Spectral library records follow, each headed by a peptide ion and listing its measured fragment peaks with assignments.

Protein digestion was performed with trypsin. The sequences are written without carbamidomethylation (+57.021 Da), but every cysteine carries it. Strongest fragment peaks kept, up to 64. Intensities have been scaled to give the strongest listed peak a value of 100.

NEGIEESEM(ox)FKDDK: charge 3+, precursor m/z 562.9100
129.103	62	y1-H2O
130.087	18	y1-NH3
133.086	7	?
136.076	11	?
143.118	66	?
147.113	51	y1
152.326	8	?
157.061	12	?
161.765	10	?
167.046	9	?
181.060	14	?
183.112	12	?
185.056	12	?
185.165	11	?
199.071	19	int ES-H2O
201.123	12	?
216.098	79	a2
217.082	11	int ES
220.108	19	?
226.082	24	b2-H2O
232.111	24	?
237.135	58	?
241.081	12	int EE-H2O
242.800	10	?
244.093	64	b2
259.093	15	int EE
262.139	100	y2
282.144	15	?
291.542	10	?
301.115	23	b3
310.139	14	?
377.169	14	y3
384.939	11	?
508.217	16	y8++
521.557	12	?
637.265	43	y10++
662.792	15	?
735.376	17	?
776.399	20	?
866.420	27	?
867.434	16	?
889.477	59	?
1015.435	21	y8
1203.518	16	?
1547.750	17	?
Confidence: 99%

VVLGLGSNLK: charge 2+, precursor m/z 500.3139
70.066	9	?
72.082	98	imm. V
74.061	7	?
84.045	14	?
84.081	22	imm. K-NH3
86.097	62	imm. L/I
87.056	5	imm. N
101.072	4	?
102.055	8	?
110.072	7	?
120.081	100	?
127.087	6	?
129.103	22	y1-H2O
130.087	6	y1-NH3
131.082	4	?
136.076	48	?
147.113	9	y1
155.081	6	?
157.098	4	?
158.094	3	?
171.113	4	?
171.149	83	a2
175.119	13	?
176.107	45	?
183.150	4	?
185.056	4	?
185.166	5	?
186.091	5	?
187.144	10	?
193.097	7	?
199.144	39	b2
203.103	5	?
204.135	4	?
215.140	4	?
221.129	42	?
231.115	21	?
249.124	11	?
260.197	4	y2
272.136	4	?
289.163	5	?
293.116	4	?
302.137	4	?
360.155	7	?
371.241	3	?
374.242	4	y3
419.208	4	?
435.241	3	?
436.231	24	?
449.204	4	?
484.326	4	?
518.294	17	y5
537.279	4	?
548.322	4	?
549.318	18	?
613.370	5	y6-H2O
614.371	6	?
620.352	22	?
631.378	9	y6
678.363	4	?
688.399	28	y7
700.337	5	?
749.394	14	?
750.397	18	?
801.483	13	y8
Confidence: 99%